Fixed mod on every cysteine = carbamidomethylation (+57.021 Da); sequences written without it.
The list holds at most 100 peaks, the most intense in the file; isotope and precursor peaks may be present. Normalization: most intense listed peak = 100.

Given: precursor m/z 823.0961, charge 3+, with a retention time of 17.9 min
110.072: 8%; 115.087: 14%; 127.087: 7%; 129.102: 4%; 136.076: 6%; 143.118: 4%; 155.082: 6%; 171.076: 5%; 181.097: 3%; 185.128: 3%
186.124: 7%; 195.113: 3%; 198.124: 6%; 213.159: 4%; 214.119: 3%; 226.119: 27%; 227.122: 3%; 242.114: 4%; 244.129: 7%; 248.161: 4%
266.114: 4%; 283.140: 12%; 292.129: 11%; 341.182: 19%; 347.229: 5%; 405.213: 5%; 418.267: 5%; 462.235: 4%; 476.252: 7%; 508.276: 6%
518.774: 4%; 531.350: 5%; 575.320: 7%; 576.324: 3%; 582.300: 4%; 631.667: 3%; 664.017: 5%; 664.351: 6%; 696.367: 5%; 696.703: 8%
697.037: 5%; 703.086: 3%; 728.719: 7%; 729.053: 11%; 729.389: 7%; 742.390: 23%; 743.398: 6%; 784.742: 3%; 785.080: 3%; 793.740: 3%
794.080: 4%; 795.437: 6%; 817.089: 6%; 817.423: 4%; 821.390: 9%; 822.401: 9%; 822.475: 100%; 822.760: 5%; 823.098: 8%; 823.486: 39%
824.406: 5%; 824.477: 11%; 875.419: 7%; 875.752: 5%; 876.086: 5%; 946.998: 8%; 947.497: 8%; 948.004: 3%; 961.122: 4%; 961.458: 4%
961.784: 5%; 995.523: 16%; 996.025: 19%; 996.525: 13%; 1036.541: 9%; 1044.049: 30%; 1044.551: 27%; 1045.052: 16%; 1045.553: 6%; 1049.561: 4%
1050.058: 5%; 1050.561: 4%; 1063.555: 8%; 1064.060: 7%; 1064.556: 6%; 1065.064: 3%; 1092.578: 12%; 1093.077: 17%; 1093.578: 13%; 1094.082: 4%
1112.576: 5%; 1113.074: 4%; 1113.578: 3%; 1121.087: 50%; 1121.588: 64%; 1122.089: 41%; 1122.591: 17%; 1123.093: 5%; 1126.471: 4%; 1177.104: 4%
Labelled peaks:
* 244.129 = y_2
* 341.182 = y_3
* 946.998 = y_18++
* 995.523 = y_19++
* 1044.049 = y_20++
* 1092.578 = y_21++
* 728.719 = y_21+++
* 1121.087 = y_22++
* 226.119 = b_2
* 283.140 = b_3
* 1063.555 = b_21++
* 1112.576 = y_22-NH3++
* 266.114 = b_3-NH3
* 198.124 = a_2
* 817.089 = precursor-NH3+++
* 822.760 = precursor+++
* 227.122 = b_2 isotope
* 729.053 = y_21+++ isotope
* 729.389 = y_21+++ 2nd isotope
* 817.423 = precursor-NH3+++ isotope
* 823.098 = precursor+++ isotope
* 947.497 = y_18++ isotope
* 948.004 = y_18++ 2nd isotope
* 996.025 = y_19++ isotope
* 996.525 = y_19++ 2nd isotope
* 1044.551 = y_20++ isotope
* 1045.052 = y_20++ 2nd isotope
* 1045.553 = y_20++ 3rd isotope
* 1064.060 = b_21++ isotope
* 1064.556 = b_21++ 2nd isotope
* 1065.064 = b_21++ 3rd isotope
* 1093.077 = y_21++ isotope
* 1093.578 = y_21++ 2nd isotope
* 1094.082 = y_21++ 3rd isotope
* 1113.074 = y_22-NH3++ isotope
* 1113.578 = y_22-NH3++ 2nd isotope
* 1121.588 = y_22++ isotope
* 1122.089 = y_22++ 2nd isotope
* 1122.591 = y_22++ 3rd isotope
Shortlist:
#1 PQGPPPPPQGGRPPRPAQGQQPPQ as its M+1 isotope 0.90
PTMs: none
Elemental formula: C108H168N36O31
Calculated monoisotopic mass: 2465.2676 Da
Taxon: Homo sapiens
Neutral mass: 2466.266 Da (M+1 peak)
Residues whose order the peaks leave open: P1-Q2, P7-Q21, P23-Q24

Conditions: Species of origin: Homo sapiens. Recorded for this sample: strain: SH-SY5Y; material: cells; genotype: tetracycline-inducible TrkA expression, induced; treatment: NGF, unstimulated control (SILAC mix); method: Q Exactive, triple SILAC labelling; extract: whole proteome, fractionated; silac time points: 0, 24, 48 h; fraction: F2. Fragmentation: HCD.